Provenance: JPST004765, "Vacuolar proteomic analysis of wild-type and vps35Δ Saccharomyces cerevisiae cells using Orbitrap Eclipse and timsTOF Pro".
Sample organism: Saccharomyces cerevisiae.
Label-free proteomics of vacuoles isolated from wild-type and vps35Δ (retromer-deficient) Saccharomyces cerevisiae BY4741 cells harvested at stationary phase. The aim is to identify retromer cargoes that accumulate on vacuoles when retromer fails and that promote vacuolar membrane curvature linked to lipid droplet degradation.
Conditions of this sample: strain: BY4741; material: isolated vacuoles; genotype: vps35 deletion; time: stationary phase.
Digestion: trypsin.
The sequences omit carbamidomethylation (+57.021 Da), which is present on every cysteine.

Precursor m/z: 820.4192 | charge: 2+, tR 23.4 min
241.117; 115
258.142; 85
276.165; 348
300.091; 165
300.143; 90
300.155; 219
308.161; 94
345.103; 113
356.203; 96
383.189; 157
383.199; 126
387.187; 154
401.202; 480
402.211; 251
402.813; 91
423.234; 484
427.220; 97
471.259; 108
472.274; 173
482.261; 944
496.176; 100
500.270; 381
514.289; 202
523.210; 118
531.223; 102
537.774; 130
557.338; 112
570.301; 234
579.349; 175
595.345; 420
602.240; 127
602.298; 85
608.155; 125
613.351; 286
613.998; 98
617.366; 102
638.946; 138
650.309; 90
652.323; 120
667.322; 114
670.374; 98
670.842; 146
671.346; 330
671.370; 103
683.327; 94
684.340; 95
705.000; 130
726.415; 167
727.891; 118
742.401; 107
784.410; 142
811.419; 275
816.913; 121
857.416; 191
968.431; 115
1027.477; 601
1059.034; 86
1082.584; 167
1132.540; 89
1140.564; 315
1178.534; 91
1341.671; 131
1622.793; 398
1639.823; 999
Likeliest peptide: GELTVLEDNVFFTR (0.95)
Modifications: none
Formula: C74H114N18O24
Calculated mass: 1638.8253 Da
Intensity explained: 55%
Cleavages seen: 9 of 13
Source protein: Polyphosphoinositide phosphatase (FIG4, P42837)
Order taken from the database: G1-L3, N9-V10, T13-R14
Matched peaks: 1639.823: prec, 482.261: b5-H2O, 1027.477: y8, 423.234: y3, 401.202: b4, 595.345: b6-H2O, 500.270: b5, 276.165: y2, 1140.564: y9, 613.351: b6, 811.419: prec-H2O(2+), 402.211: b4 13C, 570.301: y4, 300.155: b3, 857.416: b8, 472.274: a5, 383.189: b4-H2O, 670.842: y11(2+), 742.401: b7